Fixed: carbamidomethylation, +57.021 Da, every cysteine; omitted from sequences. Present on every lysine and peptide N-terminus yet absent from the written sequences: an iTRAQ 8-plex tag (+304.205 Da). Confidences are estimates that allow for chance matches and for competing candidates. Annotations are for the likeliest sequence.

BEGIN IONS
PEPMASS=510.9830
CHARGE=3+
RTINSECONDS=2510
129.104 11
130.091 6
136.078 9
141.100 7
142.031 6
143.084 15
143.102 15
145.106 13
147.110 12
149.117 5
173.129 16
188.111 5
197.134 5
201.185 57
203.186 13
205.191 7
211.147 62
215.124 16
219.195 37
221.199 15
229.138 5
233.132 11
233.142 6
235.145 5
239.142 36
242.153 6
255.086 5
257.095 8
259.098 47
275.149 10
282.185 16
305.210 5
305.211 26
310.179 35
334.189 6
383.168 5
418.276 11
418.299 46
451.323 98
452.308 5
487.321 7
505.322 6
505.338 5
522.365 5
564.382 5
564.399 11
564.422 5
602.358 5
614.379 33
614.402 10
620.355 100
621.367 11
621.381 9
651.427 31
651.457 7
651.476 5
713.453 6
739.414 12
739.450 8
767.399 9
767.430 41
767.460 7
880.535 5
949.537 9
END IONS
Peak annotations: 305.211 (tag ion), 418.299 (b1), 451.323 (y1), 487.321 (b2-H2O), 505.322 (b2), 564.399 (y2), 620.355 (b3), 651.427 (y3), 767.430 (b4), 949.537 (b6-H2O)
Putative IDs:
#1 ISDFLSLK, 0.99
Error: -0.4 ppm
Explained intensity: 35%
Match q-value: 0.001
Measured neutral mass: 1529.927 Da
Order not shown by the fragments: none

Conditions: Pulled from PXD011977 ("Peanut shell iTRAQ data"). Organism(s): Arachis hypogaea. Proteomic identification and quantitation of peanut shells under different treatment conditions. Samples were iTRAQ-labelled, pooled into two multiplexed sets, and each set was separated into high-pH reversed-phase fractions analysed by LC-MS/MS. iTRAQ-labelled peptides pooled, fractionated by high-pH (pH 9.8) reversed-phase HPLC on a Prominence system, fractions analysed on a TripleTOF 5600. Sample conditions: run type: fraction series; material: shell; extract: high-pH reversed-phase peptide fraction; itraq channels: mixed treatment conditions. Proteins were cut into peptides with trypsin. Spectra from TripleTOF 5600.